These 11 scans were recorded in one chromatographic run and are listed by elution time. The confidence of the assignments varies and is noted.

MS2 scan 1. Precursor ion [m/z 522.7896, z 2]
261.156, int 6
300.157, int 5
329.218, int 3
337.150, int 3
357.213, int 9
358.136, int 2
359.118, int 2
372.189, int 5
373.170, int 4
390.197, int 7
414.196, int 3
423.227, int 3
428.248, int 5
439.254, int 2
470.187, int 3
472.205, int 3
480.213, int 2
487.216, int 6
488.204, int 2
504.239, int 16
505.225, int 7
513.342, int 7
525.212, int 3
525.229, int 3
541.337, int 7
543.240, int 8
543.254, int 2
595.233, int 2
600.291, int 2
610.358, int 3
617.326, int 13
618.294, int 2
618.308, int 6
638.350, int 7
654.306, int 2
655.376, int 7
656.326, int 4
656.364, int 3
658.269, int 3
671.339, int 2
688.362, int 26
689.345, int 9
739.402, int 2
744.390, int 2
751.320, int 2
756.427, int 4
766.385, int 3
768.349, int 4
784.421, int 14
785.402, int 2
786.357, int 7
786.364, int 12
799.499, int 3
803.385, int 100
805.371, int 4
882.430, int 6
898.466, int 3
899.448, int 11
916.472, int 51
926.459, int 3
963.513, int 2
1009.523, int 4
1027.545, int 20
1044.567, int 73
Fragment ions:
ion	m/z
y2	261.156
y3	390.197
y4	504.239
y5	617.326
y6	688.362
y7	803.385
y8	916.472
b3	357.213
b4	428.248
b5	541.337
b6	655.376
b7	784.421
b8	898.466
y3-H2O	372.189
y3-NH3	373.170
y4-NH3	487.216
y5-NH3	600.291
y5-H2O 2+	300.157
y6-NH3	671.339
y7-NH3	786.364
y8-NH3	899.448
b6-NH3	638.350
a3	329.218
a5	513.342
a7	756.427
p	1044.567
internal-NEN	358.136
internal-DALN	414.196
Peptide matches: {"KIDALNENK": "99%"}
Elemental formula: C44H77N13O16; Protein's organism: Bos taurus; Residues whose order the peaks leave open: none

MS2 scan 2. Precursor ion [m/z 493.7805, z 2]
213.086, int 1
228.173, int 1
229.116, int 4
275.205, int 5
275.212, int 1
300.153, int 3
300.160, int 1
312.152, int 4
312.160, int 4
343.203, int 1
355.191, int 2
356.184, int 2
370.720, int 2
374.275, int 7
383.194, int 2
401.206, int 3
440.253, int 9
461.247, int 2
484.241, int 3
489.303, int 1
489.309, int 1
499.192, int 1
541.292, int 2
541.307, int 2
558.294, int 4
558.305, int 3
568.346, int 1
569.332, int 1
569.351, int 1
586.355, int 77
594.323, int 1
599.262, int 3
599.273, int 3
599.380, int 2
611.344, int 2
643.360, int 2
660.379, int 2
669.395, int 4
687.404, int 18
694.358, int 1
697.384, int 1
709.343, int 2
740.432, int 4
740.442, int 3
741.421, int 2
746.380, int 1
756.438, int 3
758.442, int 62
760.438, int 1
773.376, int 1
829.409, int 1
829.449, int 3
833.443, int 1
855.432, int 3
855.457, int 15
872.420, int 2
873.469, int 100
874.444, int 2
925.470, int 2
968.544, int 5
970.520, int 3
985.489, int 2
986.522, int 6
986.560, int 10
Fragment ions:
ion	m/z
y2	275.205
y3	374.275
y4	489.303
y5	586.355
y6	687.404
y7	758.442
y8	873.469
b2	229.116
b3	300.153
b4	401.206
y5-H2O	568.346
y5-NH3	569.332
y6-H2O	669.395
y7-H2O	740.432
y7-NH3	741.421
y7-H2O 2+	370.720
y8-H2O	855.457
b4-H2O	383.194
internal-PD	213.086
internal-PDVK	440.253
Peptide matches: {"IDATPDVKK": "99%"}
Elemental formula: C43H75N11O15; Protein's organism: Chryseobacterium nematophagum; Residues whose order the peaks leave open: none

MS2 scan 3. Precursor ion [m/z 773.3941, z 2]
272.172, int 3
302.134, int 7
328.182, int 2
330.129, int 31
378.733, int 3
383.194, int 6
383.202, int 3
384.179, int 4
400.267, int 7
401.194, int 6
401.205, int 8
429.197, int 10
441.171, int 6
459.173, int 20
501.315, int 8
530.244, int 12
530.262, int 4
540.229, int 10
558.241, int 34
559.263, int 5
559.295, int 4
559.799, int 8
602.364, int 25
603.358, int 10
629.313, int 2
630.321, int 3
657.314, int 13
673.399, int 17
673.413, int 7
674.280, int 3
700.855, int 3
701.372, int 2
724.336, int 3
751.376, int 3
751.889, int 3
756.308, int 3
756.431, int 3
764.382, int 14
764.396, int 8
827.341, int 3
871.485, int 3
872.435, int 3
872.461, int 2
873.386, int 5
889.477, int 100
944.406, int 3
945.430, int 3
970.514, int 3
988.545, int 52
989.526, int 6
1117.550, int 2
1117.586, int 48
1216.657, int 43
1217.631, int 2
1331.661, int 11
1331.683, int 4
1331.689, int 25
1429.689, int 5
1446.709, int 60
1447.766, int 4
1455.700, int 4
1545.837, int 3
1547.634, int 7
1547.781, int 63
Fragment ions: none
Peptide matches: unassigned

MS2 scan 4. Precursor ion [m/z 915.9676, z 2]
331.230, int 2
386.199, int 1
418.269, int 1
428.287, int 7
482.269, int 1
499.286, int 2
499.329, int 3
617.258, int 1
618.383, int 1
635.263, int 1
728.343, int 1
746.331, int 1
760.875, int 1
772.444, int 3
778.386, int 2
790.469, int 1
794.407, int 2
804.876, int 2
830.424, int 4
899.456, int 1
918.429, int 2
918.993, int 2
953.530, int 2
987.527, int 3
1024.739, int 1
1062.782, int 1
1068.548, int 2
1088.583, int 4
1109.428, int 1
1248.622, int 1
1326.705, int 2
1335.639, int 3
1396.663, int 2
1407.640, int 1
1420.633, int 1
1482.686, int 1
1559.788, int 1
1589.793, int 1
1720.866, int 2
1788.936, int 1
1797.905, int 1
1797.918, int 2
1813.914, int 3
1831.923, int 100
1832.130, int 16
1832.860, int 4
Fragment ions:
ion	m/z
y3	331.230
y4	418.269
y6	618.383
y8	790.469
y9	953.530
y10	1068.548
y14 2+	794.407
b6	635.263
y8-H2O	772.444
b6-H2O	617.258
b7-NH3	746.331
b14-H2O	1482.686
Peptide matches: {"TAAFDQ(deam)KDYATSISLAK": "80%"}

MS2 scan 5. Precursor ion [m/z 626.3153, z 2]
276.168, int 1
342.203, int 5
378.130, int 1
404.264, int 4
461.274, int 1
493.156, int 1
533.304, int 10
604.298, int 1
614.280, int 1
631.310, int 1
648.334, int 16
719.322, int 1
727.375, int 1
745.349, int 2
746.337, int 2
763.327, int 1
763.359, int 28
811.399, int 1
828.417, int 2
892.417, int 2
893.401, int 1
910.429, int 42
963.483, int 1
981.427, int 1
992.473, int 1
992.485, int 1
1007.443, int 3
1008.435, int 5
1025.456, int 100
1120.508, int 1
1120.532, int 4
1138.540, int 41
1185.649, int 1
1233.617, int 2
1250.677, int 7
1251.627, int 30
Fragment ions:
ion	m/z
y2	276.168
y3	404.264
y4	533.304
y5	648.334
y6	763.359
y7	910.429
y8	1025.456
y9	1138.540
b3	342.203
b5	604.298
b6	719.322
y5-NH3	631.310
y6-H2O	745.349
y6-NH3	746.337
y7-H2O	892.417
y7-NH3	893.401
y8-H2O	1007.443
y8-NH3	1008.435
y9-H2O	1120.532
p	1251.627
internal-DFD	378.130
internal-DFDD	493.156
Peptide matches: {"ILDFDDEKTR": "99%"}
Elemental formula: C54H86N14O20; Protein's organism: Chryseobacterium nematophagum; Residues whose order the peaks leave open: T9-R10

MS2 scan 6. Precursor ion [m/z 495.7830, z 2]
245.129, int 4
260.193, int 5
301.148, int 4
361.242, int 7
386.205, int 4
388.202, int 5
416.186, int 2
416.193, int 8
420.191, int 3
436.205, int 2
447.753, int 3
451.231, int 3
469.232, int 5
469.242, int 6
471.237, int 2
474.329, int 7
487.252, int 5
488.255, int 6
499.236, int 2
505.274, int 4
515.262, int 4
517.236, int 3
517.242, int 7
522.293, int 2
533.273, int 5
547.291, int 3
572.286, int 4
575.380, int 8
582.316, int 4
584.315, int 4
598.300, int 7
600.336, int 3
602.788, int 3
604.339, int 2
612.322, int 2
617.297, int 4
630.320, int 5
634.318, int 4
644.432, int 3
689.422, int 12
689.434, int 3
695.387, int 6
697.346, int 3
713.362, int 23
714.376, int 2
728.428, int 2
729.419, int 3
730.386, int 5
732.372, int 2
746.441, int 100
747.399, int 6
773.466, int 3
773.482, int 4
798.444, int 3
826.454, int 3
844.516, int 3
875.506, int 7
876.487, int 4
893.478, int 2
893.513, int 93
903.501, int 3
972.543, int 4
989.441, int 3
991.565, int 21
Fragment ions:
ion	m/z
y2	260.193
y3	361.242
y4	474.329
y5	575.380
y6	689.422
y7	746.441
y8	893.513
b2	245.129
b4	416.193
b5	517.242
b6	630.320
y7-H2O	728.428
y7-NH3	729.419
y8-H2O	875.506
y8-NH3	876.487
b5-H2O	499.236
b6-H2O	612.322
b7-H2O	713.362
b8-H2O	826.454
internal-GNTL	386.205
internal-FGNT	420.191
Peptide matches: {"PFGNTLTLK": "99%"}
Elemental formula: C46H75N11O13; Residues whose order the peaks leave open: L8-K9

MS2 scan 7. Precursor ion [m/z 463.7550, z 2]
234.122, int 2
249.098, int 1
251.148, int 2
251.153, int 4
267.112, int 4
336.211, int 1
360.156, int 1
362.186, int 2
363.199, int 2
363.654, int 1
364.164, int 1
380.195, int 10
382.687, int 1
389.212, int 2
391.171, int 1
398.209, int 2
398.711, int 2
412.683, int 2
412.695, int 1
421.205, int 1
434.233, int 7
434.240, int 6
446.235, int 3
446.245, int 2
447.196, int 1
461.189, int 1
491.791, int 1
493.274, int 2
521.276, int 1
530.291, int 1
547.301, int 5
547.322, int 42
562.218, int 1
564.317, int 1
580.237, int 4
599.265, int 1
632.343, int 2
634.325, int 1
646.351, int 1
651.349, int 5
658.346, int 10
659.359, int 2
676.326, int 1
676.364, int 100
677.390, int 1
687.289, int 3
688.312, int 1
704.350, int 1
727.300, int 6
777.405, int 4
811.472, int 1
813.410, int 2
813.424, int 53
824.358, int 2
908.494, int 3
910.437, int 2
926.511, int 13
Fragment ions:
ion	m/z
y5	547.301
y6	676.364
y7	813.410
b2	251.148
b3	380.195
b7 2+	398.209
y5-NH3	530.291
y6-H2O	658.346
b3-H2O	362.186
b7 2+ iso1	398.711
Peptide matches: {"LHEATKDL": "90%"}
Elemental formula: C40H67N11O14; Protein's organism: Chryseobacterium nematophagum; Residues whose order the peaks leave open: A4-D7

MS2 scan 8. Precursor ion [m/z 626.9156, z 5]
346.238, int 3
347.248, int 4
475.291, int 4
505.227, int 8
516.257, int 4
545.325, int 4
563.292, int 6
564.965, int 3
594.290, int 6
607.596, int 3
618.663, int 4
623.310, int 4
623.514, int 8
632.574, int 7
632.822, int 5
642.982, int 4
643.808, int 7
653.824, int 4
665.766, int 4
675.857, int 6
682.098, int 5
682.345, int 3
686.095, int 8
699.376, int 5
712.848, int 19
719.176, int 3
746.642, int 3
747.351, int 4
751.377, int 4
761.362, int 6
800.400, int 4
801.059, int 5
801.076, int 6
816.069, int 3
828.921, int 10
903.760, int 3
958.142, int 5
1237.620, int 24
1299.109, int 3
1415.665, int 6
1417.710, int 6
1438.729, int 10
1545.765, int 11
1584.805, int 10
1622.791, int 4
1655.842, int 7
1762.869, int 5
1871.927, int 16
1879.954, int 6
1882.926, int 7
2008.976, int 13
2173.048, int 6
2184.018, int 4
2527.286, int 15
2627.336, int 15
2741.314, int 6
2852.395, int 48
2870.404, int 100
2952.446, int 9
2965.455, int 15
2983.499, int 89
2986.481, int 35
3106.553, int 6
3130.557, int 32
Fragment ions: none
Peptide matches: none found

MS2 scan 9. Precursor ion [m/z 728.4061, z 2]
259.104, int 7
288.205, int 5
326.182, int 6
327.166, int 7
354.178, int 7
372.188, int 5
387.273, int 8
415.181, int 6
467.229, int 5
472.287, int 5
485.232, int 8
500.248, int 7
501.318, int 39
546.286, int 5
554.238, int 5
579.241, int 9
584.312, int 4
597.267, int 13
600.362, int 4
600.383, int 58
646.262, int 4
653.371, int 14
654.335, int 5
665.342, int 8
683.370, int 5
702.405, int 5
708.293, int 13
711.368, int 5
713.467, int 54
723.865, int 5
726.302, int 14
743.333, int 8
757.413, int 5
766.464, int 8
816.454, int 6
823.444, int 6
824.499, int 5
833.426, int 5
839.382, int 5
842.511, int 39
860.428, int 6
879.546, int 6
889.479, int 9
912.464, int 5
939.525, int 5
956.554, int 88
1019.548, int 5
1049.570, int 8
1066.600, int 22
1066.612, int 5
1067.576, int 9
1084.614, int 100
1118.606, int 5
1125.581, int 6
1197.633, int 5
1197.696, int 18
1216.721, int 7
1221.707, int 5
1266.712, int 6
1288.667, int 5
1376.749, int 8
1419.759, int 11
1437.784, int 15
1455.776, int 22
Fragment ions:
ion	m/z
y2	288.205
y3	387.273
y4	501.318
y5	600.383
y6	713.467
y7	842.511
y8	956.554
y9	1084.614
y10	1197.696
b3	259.104
b4	372.188
b5	500.248
b7	743.333
y7-H2O	824.499
y8-NH3	939.525
y9-H2O	1066.600
y11-H2O	1266.712
b4-H2O	354.178
b6-NH3	597.267
b7-NH3	726.302
Peptide matches: {"GNSIQNEIVNVIR": "99%"}
Elemental formula: C61H106N20O21; Protein's organism: Chryseobacterium nematophagum; Residues whose order the peaks leave open: G1-S3, I12-R13

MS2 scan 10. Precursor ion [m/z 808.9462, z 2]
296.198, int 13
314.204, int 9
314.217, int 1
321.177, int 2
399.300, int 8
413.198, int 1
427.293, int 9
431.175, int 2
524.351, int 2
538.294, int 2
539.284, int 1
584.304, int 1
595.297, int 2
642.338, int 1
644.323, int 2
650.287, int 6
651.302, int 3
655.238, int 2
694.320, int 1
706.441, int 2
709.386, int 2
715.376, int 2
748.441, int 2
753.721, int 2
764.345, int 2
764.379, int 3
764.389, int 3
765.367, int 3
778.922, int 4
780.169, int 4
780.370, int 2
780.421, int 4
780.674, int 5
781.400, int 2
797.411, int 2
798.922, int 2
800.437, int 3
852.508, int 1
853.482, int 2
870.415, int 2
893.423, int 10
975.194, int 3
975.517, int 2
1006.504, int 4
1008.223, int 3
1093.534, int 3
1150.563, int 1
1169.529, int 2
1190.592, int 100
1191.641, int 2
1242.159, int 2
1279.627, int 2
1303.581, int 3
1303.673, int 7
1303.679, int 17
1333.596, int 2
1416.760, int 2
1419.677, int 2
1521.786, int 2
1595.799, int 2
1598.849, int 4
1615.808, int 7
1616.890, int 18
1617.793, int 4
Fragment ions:
ion	m/z
y3	321.177
y6	651.302
y7	764.379
y8	893.423
y9	1006.504
y10	1093.534
y11	1190.592
y12	1303.673
y13	1416.760
b3	314.204
b4	427.293
b5	524.351
b3-H2O	296.198
b7-H2O	706.441
a4	399.300
p-NH3 2+	800.437
Peptide matches: {"ISILPSLQ(deam)LSQDSSK": "80%", "ISILPSLQLSQ(deam)DSSK": "15%"}
Localization is not certain.

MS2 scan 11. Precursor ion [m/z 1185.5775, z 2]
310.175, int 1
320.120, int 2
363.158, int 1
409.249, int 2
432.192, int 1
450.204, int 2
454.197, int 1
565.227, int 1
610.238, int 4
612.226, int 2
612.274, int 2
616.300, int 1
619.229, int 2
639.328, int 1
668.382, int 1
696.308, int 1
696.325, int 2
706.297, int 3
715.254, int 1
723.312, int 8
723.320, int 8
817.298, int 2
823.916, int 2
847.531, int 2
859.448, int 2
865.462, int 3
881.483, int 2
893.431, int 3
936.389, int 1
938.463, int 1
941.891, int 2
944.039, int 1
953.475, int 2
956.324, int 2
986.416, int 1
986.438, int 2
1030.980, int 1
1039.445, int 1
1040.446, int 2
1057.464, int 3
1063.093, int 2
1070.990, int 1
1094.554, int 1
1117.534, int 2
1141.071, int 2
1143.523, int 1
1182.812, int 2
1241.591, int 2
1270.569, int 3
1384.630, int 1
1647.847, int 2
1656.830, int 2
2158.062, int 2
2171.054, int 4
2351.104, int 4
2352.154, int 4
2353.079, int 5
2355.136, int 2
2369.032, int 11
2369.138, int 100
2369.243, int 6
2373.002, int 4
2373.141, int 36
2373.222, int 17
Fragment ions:
ion	m/z
y2	310.175
y3	409.249
y7	865.462
y15 2+	823.916
b4	450.204
b5	610.238
b6	723.312
b4-H2O	432.192
b6-NH3	706.297
p	2369.138
Peptide matches: {"AQYSC(cam)LPNEN(deam)GGIVDDLIVYK with an M+1 precursor": "35%", "AQYSC(cam)LPN(deam)EN(deam)GGIVDDLIVYK": "25%", "AQYSC(cam)LPN(deam)ENGGIVDDLIVYK with an M+1 precursor": "15%"}
The extra dalton could be deamidation or an isotope peak.

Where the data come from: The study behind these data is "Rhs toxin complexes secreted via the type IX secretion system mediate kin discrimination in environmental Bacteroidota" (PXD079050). Sample source (organism): Chryseobacterium nematophagum. Protein cleavage by trypsin. Instrument = timsTOF HT.